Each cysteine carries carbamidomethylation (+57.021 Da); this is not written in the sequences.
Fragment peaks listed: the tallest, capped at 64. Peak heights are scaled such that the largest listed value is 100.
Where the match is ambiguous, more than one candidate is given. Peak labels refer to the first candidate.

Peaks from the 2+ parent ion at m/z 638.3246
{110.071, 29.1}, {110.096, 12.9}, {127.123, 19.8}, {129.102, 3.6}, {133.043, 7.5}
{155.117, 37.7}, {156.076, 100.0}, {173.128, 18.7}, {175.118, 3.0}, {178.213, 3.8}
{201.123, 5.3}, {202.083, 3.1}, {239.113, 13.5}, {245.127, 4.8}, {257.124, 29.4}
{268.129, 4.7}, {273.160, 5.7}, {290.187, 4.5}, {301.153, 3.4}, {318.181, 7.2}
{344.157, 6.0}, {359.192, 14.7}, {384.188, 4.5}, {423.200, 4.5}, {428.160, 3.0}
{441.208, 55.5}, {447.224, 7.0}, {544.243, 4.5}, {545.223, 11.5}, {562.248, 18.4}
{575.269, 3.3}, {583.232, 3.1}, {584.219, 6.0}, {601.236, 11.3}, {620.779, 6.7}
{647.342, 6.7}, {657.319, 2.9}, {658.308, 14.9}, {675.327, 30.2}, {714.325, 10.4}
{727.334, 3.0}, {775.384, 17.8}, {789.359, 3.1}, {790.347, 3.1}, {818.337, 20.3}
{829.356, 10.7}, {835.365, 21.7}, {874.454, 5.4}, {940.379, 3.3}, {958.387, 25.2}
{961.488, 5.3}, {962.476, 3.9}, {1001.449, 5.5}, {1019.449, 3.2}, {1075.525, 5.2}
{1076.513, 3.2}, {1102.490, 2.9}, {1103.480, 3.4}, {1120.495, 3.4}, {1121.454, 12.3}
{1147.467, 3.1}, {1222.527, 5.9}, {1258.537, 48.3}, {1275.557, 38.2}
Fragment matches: {"y3": 359.192, "y5": 575.269, "y7": 775.384, "y8": 874.454, "y9": 961.488, "y10": 1075.525, "b2": 201.123, "y1-H2O": 129.102, "y6-H2O": 658.308, "b4-H2O": 384.188, "a2": 173.128}
Proposed peptide: SLNSVVTSEPDK [strong]
Modifications: none
Formula: C53H90N14O22
Precursor error: -0.6 ppm
Precursor neutral mass: 1274.635 Da
Residues whose order the peaks leave open: S1-L2, V6-T7, S8-E9, P10-K12

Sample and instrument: Digestion was done with trypsin. The experiment used Orbitrap Fusion Lumos as its mass spectrometer.